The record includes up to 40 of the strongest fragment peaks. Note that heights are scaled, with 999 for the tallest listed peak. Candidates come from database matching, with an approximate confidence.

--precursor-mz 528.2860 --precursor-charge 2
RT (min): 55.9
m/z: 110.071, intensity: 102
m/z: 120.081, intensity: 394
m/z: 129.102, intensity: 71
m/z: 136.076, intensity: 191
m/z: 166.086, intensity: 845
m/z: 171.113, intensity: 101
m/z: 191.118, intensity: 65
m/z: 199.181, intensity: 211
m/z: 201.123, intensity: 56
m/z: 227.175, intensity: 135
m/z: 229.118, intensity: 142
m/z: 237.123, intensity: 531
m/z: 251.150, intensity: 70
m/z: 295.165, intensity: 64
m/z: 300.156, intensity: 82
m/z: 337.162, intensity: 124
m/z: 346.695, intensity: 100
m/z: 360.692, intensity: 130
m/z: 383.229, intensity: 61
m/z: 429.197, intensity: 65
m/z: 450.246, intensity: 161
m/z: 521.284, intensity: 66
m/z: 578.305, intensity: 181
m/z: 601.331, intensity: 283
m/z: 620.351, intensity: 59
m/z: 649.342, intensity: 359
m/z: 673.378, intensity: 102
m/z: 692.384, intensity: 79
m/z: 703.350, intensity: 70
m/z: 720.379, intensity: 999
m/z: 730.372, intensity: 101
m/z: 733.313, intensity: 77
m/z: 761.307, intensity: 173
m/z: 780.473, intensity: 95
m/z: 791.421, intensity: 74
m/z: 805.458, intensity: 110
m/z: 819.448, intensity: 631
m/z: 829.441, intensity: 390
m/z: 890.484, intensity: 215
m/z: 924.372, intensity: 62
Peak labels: 166.086 [y1] | 237.123 [y2] | 337.162 [b3] | 450.246 [b4] | 578.305 [b5] | 649.342 [b6] | 720.379 [b7] | 360.692 [b7(2+)] | 819.448 [b8] | 890.484 [b9] | 703.350 [b7-17] | 692.384 [a7] | 171.113 [int AV] | 251.150 [int HL] | 110.071 [Imm-H] | 120.081 [Imm-F]
ID: AQHLQAAVAF [secure, 99%]
Formula: C48H74N14O13
Monoisotopic mass: 1054.5560 Da
Share of listed intensity explained: 64%
Source protein: U3 small nucleolar ribonucleoprotein protein IMP3 (IMP3, Q9NV31)
Neutral mass: 1054.557 Da
Order not fixed by the main ion series: A1-H3

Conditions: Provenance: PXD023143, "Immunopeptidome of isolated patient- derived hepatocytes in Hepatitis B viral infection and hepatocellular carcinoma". Sampled organism(s): Homo sapiens. Conditions of this sample: extract: HLA-I bound peptides (immunoprecipitation). The workflow contained no protease digestion step. Note that the data were acquired on Orbitrap Fusion Lumos with HCD fragmentation.